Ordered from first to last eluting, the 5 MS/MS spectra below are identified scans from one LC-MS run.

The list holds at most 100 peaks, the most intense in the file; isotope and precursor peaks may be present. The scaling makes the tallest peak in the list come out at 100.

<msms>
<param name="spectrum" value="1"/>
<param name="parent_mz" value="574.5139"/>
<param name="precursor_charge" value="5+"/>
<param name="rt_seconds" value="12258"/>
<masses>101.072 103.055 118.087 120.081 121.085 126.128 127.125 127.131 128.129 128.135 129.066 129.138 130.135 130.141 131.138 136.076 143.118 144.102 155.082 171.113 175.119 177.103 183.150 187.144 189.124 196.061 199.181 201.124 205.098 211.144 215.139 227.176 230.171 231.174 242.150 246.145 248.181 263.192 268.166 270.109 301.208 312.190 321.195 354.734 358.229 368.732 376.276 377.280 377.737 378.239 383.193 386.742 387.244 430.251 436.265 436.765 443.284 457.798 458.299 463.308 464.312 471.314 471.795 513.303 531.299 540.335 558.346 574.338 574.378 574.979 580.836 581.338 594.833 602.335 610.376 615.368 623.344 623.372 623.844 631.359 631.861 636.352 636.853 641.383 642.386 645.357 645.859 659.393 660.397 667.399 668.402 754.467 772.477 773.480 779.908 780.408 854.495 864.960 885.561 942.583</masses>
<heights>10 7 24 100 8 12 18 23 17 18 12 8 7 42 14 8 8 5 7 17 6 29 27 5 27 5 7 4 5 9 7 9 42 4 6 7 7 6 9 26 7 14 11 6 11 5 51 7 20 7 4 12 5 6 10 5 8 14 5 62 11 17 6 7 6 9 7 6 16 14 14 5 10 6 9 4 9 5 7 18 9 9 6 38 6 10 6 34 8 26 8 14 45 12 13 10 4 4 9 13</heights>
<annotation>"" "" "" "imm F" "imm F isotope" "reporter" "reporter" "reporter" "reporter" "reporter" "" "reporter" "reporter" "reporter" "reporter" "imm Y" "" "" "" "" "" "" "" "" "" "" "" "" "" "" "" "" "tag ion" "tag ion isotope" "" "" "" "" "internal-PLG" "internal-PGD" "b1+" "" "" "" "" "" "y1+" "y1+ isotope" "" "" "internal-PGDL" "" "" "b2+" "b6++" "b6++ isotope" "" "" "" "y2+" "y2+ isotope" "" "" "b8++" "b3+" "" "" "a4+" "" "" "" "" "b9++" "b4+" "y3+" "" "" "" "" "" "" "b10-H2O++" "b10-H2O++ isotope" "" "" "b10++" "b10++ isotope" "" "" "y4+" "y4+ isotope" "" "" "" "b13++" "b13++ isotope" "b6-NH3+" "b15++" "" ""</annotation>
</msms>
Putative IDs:
#1 [+229.1629]-AETALRPGYTPGDLGFDPLGFSK[+229.1629] picked at isotope +1 [0.99]

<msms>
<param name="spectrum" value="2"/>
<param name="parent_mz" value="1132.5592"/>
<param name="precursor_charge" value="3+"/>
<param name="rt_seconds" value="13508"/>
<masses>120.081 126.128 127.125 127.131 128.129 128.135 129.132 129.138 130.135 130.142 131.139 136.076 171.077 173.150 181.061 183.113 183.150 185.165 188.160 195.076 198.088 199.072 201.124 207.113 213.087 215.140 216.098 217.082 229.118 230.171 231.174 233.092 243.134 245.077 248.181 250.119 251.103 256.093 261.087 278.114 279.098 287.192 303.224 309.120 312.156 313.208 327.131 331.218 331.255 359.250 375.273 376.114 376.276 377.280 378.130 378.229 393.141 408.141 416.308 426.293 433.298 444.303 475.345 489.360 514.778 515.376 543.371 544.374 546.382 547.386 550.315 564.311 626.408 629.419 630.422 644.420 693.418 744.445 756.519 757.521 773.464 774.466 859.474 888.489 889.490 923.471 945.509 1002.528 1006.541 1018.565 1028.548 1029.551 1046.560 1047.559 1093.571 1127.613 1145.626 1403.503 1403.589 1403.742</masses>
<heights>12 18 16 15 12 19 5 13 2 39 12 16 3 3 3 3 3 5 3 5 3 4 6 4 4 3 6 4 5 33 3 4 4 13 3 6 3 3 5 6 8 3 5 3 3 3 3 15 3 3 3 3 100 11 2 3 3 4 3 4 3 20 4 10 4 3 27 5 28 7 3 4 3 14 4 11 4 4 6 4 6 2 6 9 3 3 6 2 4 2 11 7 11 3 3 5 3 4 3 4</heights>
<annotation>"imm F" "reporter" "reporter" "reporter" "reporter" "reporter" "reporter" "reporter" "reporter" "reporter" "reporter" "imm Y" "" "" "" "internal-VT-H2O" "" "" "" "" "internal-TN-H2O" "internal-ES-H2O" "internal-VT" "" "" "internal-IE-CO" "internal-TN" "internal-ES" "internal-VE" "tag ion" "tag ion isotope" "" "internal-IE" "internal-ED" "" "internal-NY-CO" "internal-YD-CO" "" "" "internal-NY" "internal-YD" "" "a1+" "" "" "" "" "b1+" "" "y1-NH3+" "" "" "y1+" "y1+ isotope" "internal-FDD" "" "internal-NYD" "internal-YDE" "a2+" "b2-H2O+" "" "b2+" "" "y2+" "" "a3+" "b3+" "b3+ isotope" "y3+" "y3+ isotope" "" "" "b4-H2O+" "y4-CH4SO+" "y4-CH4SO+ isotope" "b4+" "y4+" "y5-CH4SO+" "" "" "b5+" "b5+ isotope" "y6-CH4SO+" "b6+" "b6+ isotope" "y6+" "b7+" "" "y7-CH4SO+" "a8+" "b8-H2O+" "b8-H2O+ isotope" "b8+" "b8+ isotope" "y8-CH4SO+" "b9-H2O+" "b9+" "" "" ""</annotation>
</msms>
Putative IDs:
#1 [+229.1629]-TIVTEDGTVETNYDEVIESFDDM[+15.9949]GLK[+229.1629] picked at isotope +1 [0.99]

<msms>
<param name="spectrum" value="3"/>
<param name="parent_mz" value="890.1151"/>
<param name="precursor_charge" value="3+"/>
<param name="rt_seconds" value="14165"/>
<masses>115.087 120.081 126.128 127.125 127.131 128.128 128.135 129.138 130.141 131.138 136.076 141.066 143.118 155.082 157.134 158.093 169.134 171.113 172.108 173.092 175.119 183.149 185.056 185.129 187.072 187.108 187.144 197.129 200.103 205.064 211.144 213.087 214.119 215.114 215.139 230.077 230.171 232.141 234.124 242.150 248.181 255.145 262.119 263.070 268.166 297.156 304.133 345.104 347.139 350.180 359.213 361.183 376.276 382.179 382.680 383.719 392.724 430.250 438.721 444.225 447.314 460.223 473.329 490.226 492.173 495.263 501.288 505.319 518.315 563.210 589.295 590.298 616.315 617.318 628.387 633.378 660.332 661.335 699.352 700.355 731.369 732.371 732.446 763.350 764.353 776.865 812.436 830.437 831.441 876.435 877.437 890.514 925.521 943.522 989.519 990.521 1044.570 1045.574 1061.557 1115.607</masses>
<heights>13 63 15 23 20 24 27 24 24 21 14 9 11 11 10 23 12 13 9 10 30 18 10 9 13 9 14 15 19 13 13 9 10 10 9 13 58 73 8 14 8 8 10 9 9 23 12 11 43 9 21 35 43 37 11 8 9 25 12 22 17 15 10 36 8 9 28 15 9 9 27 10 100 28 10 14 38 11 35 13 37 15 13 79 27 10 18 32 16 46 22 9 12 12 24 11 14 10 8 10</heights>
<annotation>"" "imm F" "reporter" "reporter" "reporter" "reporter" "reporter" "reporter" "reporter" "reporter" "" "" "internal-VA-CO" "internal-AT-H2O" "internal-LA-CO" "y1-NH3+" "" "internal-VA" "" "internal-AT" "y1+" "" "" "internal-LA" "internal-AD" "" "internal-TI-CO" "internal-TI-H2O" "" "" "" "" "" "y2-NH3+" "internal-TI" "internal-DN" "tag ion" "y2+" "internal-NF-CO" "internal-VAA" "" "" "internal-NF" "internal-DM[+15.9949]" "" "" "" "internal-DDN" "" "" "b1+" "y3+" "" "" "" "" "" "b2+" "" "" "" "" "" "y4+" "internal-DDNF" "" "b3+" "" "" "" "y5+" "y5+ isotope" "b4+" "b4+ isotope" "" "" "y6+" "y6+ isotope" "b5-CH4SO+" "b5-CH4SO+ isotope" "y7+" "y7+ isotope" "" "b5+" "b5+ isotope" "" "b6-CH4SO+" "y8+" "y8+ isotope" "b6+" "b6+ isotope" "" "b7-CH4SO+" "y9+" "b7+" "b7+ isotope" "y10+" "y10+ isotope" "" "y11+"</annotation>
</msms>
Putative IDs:
#1 [+229.1629]-EAADM[+15.9949]ILADDNFATIVAAVEEGR picked at isotope +2 [0.99]

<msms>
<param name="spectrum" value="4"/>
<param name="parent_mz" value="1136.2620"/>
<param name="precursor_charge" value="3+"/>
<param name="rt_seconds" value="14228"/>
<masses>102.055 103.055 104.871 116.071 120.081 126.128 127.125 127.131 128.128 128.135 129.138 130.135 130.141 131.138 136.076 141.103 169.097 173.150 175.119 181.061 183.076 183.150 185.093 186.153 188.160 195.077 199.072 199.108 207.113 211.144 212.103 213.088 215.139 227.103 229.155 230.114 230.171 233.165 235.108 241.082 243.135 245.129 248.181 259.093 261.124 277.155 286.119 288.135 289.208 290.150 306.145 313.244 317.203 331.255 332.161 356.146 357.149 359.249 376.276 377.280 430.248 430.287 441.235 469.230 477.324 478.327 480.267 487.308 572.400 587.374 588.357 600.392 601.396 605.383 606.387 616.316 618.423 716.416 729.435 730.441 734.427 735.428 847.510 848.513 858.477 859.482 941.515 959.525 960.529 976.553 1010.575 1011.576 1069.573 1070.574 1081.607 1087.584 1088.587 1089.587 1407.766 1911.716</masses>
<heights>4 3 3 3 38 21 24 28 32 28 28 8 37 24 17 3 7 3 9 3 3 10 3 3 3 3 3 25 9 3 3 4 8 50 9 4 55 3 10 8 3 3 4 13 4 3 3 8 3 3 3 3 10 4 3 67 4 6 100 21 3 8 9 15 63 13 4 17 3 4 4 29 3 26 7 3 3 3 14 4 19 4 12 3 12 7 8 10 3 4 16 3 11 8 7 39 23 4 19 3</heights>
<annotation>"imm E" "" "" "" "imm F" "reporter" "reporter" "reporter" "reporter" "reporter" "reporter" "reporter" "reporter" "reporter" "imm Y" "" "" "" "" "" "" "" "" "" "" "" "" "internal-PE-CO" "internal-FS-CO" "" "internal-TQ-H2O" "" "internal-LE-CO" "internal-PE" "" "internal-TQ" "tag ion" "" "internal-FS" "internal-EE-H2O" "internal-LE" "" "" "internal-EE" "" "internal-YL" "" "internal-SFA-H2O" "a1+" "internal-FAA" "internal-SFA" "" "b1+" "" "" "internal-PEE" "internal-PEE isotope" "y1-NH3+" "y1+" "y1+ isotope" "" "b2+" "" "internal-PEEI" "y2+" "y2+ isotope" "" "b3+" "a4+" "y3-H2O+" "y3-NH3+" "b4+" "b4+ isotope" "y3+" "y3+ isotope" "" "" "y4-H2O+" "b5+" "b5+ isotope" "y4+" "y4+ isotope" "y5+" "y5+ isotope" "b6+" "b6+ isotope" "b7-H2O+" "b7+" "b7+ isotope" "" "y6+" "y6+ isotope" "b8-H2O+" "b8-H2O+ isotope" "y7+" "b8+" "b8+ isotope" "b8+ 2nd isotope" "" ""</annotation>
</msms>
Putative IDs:
#1 [+229.1629]-SLGLEETQPEEIFSSSFAAAAYLEQTK[+229.1629] picked at isotope +2 [0.99]

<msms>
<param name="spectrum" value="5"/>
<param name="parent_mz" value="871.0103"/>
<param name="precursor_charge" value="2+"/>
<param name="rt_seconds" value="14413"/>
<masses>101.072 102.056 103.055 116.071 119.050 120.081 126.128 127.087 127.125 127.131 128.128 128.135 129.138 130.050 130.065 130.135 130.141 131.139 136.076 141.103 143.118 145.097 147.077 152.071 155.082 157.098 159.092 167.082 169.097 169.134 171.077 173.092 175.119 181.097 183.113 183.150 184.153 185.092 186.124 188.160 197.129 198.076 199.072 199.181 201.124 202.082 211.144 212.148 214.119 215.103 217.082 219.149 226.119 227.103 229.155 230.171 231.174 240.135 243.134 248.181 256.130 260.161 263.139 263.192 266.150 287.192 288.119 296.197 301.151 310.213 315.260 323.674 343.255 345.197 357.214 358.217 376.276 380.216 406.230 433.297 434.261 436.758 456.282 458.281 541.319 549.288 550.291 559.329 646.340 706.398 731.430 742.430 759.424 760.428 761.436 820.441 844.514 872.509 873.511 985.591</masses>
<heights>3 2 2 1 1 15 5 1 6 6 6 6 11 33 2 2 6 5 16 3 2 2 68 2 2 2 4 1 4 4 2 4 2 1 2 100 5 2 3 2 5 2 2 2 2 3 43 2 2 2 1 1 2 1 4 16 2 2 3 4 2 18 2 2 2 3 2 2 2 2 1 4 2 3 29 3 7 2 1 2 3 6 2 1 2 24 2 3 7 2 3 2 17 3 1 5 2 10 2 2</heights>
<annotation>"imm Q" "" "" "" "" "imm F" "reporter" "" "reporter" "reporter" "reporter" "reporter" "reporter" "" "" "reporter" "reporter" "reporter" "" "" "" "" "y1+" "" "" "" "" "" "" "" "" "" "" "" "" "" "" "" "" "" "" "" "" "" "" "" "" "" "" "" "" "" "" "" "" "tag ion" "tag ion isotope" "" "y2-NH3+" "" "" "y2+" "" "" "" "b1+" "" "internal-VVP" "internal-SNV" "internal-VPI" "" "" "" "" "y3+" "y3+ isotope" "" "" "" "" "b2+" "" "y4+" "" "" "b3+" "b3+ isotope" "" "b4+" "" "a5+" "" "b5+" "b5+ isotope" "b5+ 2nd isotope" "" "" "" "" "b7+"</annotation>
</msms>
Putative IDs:
#1 [+229.1629]-GFDPLLLSNVVPIQ [0.99]

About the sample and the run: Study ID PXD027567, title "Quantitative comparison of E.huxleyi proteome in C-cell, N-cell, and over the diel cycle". The material is from Emiliania huxleyi. The proteins were cleaved with trypsin. Spectra from Q Exactive HF, fragmentation method HCD.